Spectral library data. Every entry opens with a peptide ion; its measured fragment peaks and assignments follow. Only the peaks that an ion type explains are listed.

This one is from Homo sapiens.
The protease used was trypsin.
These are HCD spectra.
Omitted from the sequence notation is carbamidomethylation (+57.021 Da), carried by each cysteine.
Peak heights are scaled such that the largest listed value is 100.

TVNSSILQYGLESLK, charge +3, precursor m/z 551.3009
#1 129.103   3 "y_1-H2O+"
#2 130.086   3 "y_1-NH3+"
#3 136.076   44 "immonium Y"
#4 147.113   6 "y_1+"
#5 173.128   54 "a_2+"
#6 201.123   27 "b_2+"
#7 202.082   11 "int NS"
#8 221.092   2 "int YG"
#9 242.150   16 "int LQ"
#10 260.197   4 "y_2+"
#11 271.103   10 "int NSS-H2O"
#12 289.113   3 "int NSS"
#13 315.166   6 "b_3+"
#14 347.229   12 "y_3+"
#15 384.188   13 "b_4-H2O+"
#16 402.197   8 "b_4+"
#17 405.224   16 "y_7++"
#18 460.248   14 "y_8-H2O++"
#19 469.257   4 "y_8++"
#20 471.219   14 "b_5-H2O+"
#21 476.271   16 "y_4+"
#22 489.230   8 "b_5+"
#23 517.282   4 "y_9-NH3++"
#24 525.795   3 "y_9++"
#25 526.296   3 "y_9++ isotope"
#26 574.323   5 "a_6+"
#27 584.304   45 "b_6-H2O+"
#28 589.354   12 "y_5+"
#29 602.315   21 "b_6+"
#30 646.377   82 "y_6+"
#31 697.388   10 "b_7-H2O+"
#32 698.378   7 "b_7-NH3+"
#33 715.397   8 "b_7+"
#34 717.386   3 "y_13-H2O++"
#35 726.388   3 "y_13++"
#36 791.424   3 "y_7-H2O+"
#37 809.440   100 "y_7+"
#38 825.447   6 "b_8-H2O+"
#39 843.455   9 "b_8+"
#40 919.484   3 "y_8-H2O+"
#41 920.472   25 "y_8-NH3+"
#42 937.499   32 "y_8+"
#43 1050.581   13 "y_9+"
#44 1163.663   3 "y_10+"
#45 1250.702   3 "y_11+"
Confidence: 99%